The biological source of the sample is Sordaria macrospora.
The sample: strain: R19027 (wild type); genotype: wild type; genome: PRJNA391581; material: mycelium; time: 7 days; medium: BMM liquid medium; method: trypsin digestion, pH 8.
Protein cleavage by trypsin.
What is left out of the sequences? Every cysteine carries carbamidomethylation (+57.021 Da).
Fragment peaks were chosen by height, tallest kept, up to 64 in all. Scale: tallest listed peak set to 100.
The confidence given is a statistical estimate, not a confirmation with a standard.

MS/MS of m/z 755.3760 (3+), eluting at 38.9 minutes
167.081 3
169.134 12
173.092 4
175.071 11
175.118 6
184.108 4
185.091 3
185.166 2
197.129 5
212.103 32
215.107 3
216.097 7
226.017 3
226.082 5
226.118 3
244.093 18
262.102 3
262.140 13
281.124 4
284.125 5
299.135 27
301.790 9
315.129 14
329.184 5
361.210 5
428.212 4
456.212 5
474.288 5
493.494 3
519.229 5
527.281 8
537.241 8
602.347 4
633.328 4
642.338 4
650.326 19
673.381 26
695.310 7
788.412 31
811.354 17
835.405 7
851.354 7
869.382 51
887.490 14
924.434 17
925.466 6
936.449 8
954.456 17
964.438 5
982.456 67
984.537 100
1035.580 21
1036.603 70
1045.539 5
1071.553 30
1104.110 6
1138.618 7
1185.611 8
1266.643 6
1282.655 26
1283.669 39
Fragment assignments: 167.081: PS-H2O internal, 169.134: PV-CO internal, 175.071: b2+, 184.108: PN-CO internal, 185.091: PS internal, 197.129: PV internal, 212.103: PN internal, 216.097: SQ internal, 244.093: b3-H2O+, 262.102: b3+, 262.140: y2+, 281.124: PNS-H2O internal, 299.135: PNS internal, 315.129: b4-H2O+, 329.184: SQI internal, 361.210: y3+, 428.212: DAQL internal, 474.288: y4+, 527.281: y10-H2O++, 537.241: PSHSQ internal, 602.347: y5+, 633.328: y12-NH3++, 650.326: PSHSQI internal, 673.381: y6+, 788.412: y7+, 851.354: b9-H2O+, 869.382: b9+, 887.490: y8+, 954.456: a10+, 964.438: b10-H2O+, 982.456: b10+, 984.537: y9+, 1045.539: y20++, 1071.553: y10+, 1185.611: y11+, 1282.655: y12+, 1283.669: y12+ M+1
Best candidate: SSSAPSHSQIPNSPVDAQLVDK (confident, 99%)
PTMs: none
Chemical formula: C95H154N28O36
Mass error: -0.8 ppm
From protein: Uncharacterized protein (SMACR_02451, A0A8S8ZND1)
Residues: 86-107
Taxon: Sordaria macrospora
Measured neutral mass: 2263.106 Da
Residues whose order the peaks leave open: A4-Q9, D21-K22